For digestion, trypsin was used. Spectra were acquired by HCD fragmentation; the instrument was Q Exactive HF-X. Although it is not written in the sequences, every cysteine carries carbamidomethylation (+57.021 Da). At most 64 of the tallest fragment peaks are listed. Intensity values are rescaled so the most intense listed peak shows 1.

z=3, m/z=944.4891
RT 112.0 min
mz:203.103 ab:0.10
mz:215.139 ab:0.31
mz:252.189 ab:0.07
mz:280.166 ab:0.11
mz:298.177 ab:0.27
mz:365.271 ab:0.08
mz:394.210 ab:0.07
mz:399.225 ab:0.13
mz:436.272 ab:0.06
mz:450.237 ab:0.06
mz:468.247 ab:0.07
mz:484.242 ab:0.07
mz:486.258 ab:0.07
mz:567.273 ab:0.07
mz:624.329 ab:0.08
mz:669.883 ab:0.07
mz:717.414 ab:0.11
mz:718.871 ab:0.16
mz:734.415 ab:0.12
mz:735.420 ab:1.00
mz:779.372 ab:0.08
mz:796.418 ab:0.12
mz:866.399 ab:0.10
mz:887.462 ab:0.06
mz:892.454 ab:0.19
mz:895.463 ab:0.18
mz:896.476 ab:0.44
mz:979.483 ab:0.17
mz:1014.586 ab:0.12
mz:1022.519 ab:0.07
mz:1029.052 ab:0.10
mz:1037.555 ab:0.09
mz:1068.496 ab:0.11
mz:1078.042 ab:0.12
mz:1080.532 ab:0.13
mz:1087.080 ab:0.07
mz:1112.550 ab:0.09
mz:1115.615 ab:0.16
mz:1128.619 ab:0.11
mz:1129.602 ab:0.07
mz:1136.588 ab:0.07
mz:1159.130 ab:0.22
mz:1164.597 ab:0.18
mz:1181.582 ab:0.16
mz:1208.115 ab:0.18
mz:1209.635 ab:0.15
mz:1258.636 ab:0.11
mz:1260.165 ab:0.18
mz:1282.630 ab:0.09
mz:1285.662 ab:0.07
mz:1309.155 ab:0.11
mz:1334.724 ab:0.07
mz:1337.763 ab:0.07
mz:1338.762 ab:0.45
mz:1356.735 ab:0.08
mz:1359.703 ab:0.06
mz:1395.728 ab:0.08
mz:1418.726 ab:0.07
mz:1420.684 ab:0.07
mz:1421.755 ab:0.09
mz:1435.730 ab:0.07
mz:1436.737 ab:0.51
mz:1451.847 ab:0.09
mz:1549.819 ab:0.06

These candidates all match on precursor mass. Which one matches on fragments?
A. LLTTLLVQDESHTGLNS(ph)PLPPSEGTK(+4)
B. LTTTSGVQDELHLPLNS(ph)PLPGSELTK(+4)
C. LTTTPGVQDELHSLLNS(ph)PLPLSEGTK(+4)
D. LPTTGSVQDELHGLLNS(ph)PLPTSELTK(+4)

Answer: B

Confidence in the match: firm, 99%
Fragment annotation:
  735.42 y7
  1436.74 y13
  1338.76 y13-H3PO4
  215.14 b2
  298.18 b3-H2O
  1159.13 y22-H3PO4^2
  1164.60 y21^2
  1260.17 y24-H3PO4^2
  1208.12 y22^2
  718.87 y13^2
  1115.62 y21-H3PO4^2
  1209.64 y23-H3PO4^2
  399.23 b4-H2O
  1078.04 y19-NH3^2
  1014.59 y10-H3PO4
  1258.64 y23^2
  1309.16 y24^2
  1128.62 y11-H3PO4
  717.41 y7-H2O
  203.10 TT internal
  1037.56 y19-H3PO4^2
  1112.55 y10
  1282.63 b12
  1451.85 y14-H3PO4
  365.27 y3
  1395.73 b13
  1418.73 y13-H2O
  486.26 b5-H2O
  669.88 y13-H3PO4^2
  252.19 y2
  1022.52 y18^2
  484.24 PGSEL internal
  1549.82 y14